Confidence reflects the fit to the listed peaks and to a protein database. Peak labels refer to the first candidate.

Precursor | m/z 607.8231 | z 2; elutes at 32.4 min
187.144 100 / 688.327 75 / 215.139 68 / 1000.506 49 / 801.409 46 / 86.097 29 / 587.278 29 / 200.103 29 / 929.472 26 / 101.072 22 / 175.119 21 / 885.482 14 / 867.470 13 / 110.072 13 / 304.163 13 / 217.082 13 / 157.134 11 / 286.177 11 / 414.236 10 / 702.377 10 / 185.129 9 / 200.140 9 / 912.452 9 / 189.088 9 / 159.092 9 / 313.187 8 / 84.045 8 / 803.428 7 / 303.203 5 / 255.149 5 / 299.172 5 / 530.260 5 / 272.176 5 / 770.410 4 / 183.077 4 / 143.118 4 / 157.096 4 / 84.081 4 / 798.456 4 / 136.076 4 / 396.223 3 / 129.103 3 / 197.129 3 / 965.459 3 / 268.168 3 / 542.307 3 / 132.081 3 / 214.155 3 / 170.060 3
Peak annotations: y1 +R at 175.119 | y2 +E at 304.163 | y4 +PE at 530.260 | y5 +G at 587.278 | y6 +T at 688.327 | y7 +I at 801.409 | y8 +Q at 929.472 | y9 +A at 1000.506 | b2 +TL at 215.139 | b3 +A at 286.177 | b4 +Q at 414.236 | y8-NH3 at 912.452 | b2-H2O at 197.129 | b3-H2O at 268.168 | b4-H2O at 396.223 | a2 at 187.144 | internal LA-CO at 157.134 | internal LA at 185.129 | internal AQ at 200.103 | internal LAQ at 313.187 | imm(E-H2O) at 84.045 | imm(L/I) at 86.097 | imm(Q) at 101.072
Top hit: TLAQITGPEER
Reliability: 0.99
Chemical formula: C51H87N15O19 | Error: +1.1 ppm | Share of listed intensity explained: 78%

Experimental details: Material from Microbacterium sp. was analysed. Sample details: strain: HG3. Proteins were digested with trypsin. Recorded on Q Exactive HF.